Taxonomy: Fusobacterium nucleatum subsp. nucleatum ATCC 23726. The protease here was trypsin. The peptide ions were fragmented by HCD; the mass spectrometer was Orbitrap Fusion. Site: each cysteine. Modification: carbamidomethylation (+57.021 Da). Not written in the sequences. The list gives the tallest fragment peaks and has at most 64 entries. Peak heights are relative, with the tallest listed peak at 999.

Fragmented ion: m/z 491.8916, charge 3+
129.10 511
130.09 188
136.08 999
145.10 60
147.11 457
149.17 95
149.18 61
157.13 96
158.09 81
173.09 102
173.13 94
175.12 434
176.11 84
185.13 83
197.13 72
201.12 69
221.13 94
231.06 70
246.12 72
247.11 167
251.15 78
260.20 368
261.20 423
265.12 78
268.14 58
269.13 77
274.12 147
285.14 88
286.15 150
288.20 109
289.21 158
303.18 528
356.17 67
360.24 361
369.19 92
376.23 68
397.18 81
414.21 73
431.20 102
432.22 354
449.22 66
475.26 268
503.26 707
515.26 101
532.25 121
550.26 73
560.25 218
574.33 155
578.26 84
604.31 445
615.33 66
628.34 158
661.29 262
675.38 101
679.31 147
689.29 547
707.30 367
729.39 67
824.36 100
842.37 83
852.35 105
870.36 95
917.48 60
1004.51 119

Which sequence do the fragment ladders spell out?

For precursor m/z 491.8916 and charge 3+: neutral mass 1472.653 Da.

Beginning at water plus a proton (19.018), read the y ions from the C-terminus:
y1 175.12: +156.10 = R
y2 303.18: +128.06 = Q
y3 432.22: +129.04 = E
y4 503.26: +71.04 = A
y5 604.31: +101.05 = T
From the last y ion to the intact peptide (MH+): 869.35 = an unread stretch

Beginning at a proton (1.007), read the b ions from the N-terminus:
b? 449.22: +448.21 = an unread stretch
b? 578.26: +129.04 = E
b? 707.30: +129.04 = E
b? 870.36: +163.06 = Y

From these steps alone: <gap 448.21>EEYTAEQR.

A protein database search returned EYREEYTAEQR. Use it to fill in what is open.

EYR accounts for the 448.21 gap (calc. 448.207).
Its calculated mass is 1472.653 Da, and the precursor gives 1472.653.

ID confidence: very strong
Identified fragments:
immonium Y: 136.08
internal TA-28: 145.10
y1-17: 158.09
internal TA: 173.09
y1: 175.12
a2: 265.12
y2-17: 286.15
y2: 303.18
y3-18: 414.21
b3-18: 431.20
y3: 432.22
b3: 449.22
y4: 503.26
a4: 550.26
b4-18: 560.25
b4: 578.26
y5: 604.31
a5: 679.31
b5-18: 689.29
b5: 707.30
a6: 842.37
b6-18: 852.35
b6: 870.36